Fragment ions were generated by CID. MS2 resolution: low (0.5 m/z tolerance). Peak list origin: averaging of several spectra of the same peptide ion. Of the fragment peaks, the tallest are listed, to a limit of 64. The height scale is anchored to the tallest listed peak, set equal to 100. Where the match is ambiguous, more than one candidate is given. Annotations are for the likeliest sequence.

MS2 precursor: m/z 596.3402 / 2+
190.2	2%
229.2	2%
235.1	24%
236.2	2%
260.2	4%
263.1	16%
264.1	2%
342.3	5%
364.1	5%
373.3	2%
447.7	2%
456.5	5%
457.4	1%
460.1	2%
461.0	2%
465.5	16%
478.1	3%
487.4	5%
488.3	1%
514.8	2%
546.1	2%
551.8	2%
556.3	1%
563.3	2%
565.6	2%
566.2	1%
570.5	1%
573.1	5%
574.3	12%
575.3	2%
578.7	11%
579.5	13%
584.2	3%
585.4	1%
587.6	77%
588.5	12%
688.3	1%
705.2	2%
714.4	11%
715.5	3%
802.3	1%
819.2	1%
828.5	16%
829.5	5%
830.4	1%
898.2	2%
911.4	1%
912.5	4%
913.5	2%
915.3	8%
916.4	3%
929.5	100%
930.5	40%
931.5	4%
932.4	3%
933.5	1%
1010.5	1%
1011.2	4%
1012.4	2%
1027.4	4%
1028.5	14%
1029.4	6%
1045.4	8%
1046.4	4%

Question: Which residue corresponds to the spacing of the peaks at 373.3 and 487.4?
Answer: A gap of 114.1 fits asparagine (N), residue mass 114.0.

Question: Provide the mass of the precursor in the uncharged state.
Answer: 1190.666 Da, from (m/z − 1.00728) × 2.

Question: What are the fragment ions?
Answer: 260.2 -> y2 +IK | 373.3 -> y3 +L | 487.4 -> y4 +N | 714.4 -> y6 +LN | 828.5 -> y7 +N | 929.5 -> y8 +T | 465.5 -> y8²⁺ | 263.1 -> b2 +YV | 364.1 -> b3 +T | 478.1 -> b4 +N | 932.4 -> b8 | 1045.4 -> b9 +I | 584.2 -> y5-NH3 | 912.5 -> y8-NH3 | 574.3 -> b5-NH3 | 235.1 -> a2 | 563.3 -> a5 | 1028.5 -> y9 or b9-NH3 | 587.6 -> precursor-H2O²⁺ | 488.3 -> y4 M+1 | 575.3 -> b5-NH3 M+1 | 715.5 -> y6 M+1 | 829.5 -> y7 M+1 | 913.5 -> y8-NH3 M+1 | 930.5 -> y8 M+1 | 933.5 -> b8 M+1 | 1046.4 -> b9 M+1

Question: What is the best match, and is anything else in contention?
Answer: YVTNLNNLIK (0.99)

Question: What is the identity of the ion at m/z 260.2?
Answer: m/z 260.2: y2, the last 2 residues (IK), charge 1+.

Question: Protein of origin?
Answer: Superoxide dismutase [Fe] (sodB, P0AGD3), residues 35 to 44.

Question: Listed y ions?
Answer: y2, y3, y4, y6, y7 and y8.